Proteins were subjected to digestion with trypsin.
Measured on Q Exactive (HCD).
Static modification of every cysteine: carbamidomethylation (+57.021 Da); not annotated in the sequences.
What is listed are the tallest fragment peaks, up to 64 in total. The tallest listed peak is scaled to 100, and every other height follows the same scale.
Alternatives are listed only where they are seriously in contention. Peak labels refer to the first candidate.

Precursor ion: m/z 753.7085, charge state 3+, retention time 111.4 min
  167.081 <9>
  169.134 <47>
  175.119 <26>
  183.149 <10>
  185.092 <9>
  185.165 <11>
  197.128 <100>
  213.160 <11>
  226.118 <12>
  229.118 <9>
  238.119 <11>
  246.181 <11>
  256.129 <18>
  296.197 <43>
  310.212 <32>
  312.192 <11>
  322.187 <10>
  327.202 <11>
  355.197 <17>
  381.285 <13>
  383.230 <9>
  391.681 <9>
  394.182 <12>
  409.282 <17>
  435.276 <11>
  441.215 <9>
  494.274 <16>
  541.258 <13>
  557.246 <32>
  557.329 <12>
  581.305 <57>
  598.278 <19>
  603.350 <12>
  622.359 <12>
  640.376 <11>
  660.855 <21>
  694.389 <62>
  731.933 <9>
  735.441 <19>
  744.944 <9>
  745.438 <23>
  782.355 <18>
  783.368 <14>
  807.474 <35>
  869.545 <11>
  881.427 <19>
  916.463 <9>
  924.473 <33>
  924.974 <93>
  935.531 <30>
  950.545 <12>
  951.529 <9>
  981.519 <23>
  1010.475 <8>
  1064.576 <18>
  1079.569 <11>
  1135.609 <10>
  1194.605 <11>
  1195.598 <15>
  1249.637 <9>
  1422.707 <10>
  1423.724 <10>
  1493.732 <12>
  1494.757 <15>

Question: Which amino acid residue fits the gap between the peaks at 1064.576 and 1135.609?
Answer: The difference is 71.033, which corresponds to alanine (A), residue mass 71.037.

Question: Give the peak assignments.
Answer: 175.12 -> y1 +R, 322.19 -> y2 +F, 494.27 -> y4 +TA, 581.31 -> y5 +S, 694.39 -> y6 +L, 807.47 -> y7 +L, 935.53 -> y8 +Q, 1064.58 -> y9 +E, 1135.61 -> y10 +A, 1249.64 -> y11 +N, 394.18 -> b4, 557.25 -> b5 +Y, 782.36 -> b7 +PQ, 391.68 -> b7²⁺, 881.43 -> b8 +V, 441.22 -> b8²⁺, 1010.48 -> b9 +E, 598.28 -> b11²⁺ +NA, 783.37 -> b14²⁺ +EQL, 924.47 -> y16-H2O²⁺, 226.12 -> int. PQ, 229.12 -> int. VE

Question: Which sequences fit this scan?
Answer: AGHQYPQVENAEQLLSTAFR, probability 99%

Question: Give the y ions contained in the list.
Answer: y1, y2, y4, y5, y6, y7, y8, y9, y10 and y11.

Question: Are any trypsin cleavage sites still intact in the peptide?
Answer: None present.

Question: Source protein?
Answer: EF-hand domain-containing protein (NEMVEDRAFT_v1g247152, A7SSK5), residues 123 to 142.